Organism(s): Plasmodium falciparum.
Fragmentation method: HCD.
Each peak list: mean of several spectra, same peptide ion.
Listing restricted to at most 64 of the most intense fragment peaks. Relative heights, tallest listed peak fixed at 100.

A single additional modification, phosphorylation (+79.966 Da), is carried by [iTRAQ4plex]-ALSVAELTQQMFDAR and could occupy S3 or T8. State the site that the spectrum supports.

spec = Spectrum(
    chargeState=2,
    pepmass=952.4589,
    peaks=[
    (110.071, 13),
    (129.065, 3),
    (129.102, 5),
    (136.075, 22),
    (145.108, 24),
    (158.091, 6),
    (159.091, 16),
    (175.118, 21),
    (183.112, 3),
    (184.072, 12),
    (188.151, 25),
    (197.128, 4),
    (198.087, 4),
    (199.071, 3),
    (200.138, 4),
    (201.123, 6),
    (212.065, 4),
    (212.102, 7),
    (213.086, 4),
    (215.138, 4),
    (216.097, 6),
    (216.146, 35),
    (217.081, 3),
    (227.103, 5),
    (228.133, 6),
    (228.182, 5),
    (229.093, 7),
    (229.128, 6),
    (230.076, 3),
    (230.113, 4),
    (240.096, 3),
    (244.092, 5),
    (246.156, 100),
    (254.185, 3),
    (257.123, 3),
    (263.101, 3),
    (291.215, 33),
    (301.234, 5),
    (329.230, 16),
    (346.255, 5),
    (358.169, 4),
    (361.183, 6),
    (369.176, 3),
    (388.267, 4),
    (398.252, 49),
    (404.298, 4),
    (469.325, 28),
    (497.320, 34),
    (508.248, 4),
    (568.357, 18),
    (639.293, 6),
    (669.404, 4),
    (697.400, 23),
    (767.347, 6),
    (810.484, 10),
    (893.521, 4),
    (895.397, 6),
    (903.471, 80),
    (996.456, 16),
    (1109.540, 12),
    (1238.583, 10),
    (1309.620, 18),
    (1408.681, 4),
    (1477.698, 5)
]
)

Judged by y(8) at 996.456, y(9) at 1109.540 and y(11) at 1309.620, the fit is to S3 and not to T8. Result: site S3, [iTRAQ4plex]-ALS[Phospho]VAELTQQMFDAR.

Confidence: secure
What each peak is: cleaved tag (145.108), y(1)-NH3 (158.091), y(1) (175.118), a(1) (188.151), int(LT-H2O) (197.128), int(TQ-H2O) (212.102), int(LT) (215.138), b(1) (216.146), y(2)-NH3 (229.128), int(TQ) (230.113), y(2) (246.156), int(QQ) (257.123), int(FD) (263.101), a(2) (301.234), b(2) (329.230), int(TQQ) (358.169), y(3) (361.183), b(3)-H3PO4 (398.252), b(4)-H3PO4 (497.320), y(4) (508.248), b(5)-H3PO4 (568.357), y(5) (639.293), b(6)-H3PO4 (697.400), y(6) (767.347), b(7)-H3PO4 (810.484), precursor-H3PO4++ (903.471), y(8) (996.456), y(9) (1109.540), y(10) (1238.583), y(11) (1309.620), y(12) (1408.681), y(13)-H3PO4 (1477.698)